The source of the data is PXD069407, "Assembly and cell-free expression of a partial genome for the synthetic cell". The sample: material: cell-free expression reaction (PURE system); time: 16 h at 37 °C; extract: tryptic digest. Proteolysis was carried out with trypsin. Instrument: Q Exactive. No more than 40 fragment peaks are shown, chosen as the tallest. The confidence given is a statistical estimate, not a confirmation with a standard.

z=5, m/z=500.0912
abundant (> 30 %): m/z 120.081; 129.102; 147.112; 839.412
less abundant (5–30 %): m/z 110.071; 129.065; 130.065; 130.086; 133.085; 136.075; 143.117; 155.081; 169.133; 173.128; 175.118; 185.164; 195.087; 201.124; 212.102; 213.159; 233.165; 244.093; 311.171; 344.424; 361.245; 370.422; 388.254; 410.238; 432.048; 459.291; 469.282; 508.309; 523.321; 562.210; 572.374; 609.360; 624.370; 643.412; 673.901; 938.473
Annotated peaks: 147.11 [y1], 361.25 [y3], 508.31 [y4], 609.36 [y5], 839.41 [y7], 938.47 [y8], 130.09 [b3^3], 469.28 [b8^2], 624.37 [b12^2], 673.90 [b13^2], 129.10 [y1-H2O], 212.10 [int(PGG)], 311.17 [int(VPGG)], 410.24 [int(PGGVV)], 523.32 [int(PGGVVL)], 120.08 [imm F]
Best match: KMKPKPVQVPGGVVLVDDTFTIK
Assignment confidence: 90%
Other possibilities: none
Modifications: none; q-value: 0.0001; Protein: DNA polymerase (2, P03680); Measured neutral mass: 2495.420 Da; Residues whose order the peaks leave open: K1-K3, P4-Q8, V9-G12, V14-L15, T21-I22